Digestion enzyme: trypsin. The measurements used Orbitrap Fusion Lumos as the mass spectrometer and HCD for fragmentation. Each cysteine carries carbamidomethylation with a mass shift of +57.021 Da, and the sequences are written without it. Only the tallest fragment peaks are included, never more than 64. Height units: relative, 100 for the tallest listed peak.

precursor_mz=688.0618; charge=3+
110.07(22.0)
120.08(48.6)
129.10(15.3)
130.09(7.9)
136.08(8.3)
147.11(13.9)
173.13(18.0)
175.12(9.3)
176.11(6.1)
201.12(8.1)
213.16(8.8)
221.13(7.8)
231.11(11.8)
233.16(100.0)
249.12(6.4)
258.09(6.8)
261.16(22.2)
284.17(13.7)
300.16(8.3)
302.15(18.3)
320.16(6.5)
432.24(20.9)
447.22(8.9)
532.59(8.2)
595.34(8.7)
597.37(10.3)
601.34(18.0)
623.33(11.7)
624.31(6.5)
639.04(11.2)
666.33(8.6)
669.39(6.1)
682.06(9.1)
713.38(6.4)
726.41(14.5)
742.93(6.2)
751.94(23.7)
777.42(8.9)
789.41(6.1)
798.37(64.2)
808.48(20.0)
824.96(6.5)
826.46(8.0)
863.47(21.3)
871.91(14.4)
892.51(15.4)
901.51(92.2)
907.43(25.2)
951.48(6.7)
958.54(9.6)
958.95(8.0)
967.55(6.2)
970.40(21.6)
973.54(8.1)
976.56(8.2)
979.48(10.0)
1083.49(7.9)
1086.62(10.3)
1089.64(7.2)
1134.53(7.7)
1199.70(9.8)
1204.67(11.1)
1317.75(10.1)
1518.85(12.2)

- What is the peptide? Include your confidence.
  FIGELGKLDLIHESILHK (secure, 99%)

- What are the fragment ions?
  imm. H at 110.07 | imm. F at 120.08 | y1-H2O at 129.10 | y1-NH3 at 130.09 | y1 at 147.11 | int(SI-CO) at 173.13 | int(SI) at 201.12 | a2 at 233.16 | b2 at 261.16 | y2 at 284.17 | int(IGE) at 300.16 | y7 2+ at 432.24 | b4 at 447.22 | y5 at 597.37 | y16 3+ at 601.34 | y17 3+ at 639.04 | precursor-H2O 3+ at 682.06 | y6 at 726.41 | y13-H2O 2+ at 742.93 | y13 2+ at 751.94 | y14 2+ at 808.48 | y7 at 863.47 | y16-H2O 2+ at 892.51 | y16 2+ at 901.51 | b17 2+ at 958.54 | b9 at 973.54 | y8 at 976.56 | b10 at 1086.62 | y9 at 1089.64 | b11 at 1199.70 | y10 at 1204.67 | y11 at 1317.75